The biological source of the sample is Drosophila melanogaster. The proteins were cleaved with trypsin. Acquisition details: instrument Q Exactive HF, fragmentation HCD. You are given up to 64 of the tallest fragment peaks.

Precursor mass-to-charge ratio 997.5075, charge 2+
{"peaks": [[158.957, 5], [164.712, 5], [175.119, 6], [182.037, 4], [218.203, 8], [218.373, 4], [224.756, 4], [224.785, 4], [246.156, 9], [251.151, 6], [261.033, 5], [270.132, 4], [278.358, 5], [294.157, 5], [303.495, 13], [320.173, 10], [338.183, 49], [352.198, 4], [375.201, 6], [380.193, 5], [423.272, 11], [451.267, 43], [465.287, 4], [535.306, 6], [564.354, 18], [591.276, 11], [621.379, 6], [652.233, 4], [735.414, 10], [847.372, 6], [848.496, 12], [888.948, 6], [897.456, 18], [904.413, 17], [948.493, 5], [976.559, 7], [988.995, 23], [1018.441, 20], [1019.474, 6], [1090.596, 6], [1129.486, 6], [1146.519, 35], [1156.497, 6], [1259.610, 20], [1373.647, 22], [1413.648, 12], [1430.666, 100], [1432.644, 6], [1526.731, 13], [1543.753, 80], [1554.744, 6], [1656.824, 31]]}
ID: VTHLLGNIQNGQQSEEAR, 99%
Error: +1.4 ppm
Share of listed intensity explained: 84%
Cleavages seen: 13 of 17
Protein match: FI07923p (Karybeta3, Q9VN44)
Position in protein: 39-56
Residues the ladder does not order: V1-T2, G11-Q13, S14-E15
Labelled peaks:
y1	175.119
y2	246.156
internal-HL	251.151
b3-18	320.173
b3	338.183
internal-THL	352.198
y3	375.201
a4	423.272
b4	451.267
b5	564.354
y5	591.276
b6	621.379
b7	735.414
b8	848.496
y16-17^2+	888.948
y16^2+	897.456
y8	904.413
b9	976.559
precursor-17^2+	988.995
y9	1018.441
b10	1090.596
y10-17	1129.486
y10	1146.519
y11	1259.610
y12	1373.647
y13-17	1413.648
y13	1430.666
y14-17	1526.731
y14	1543.753
y15	1656.824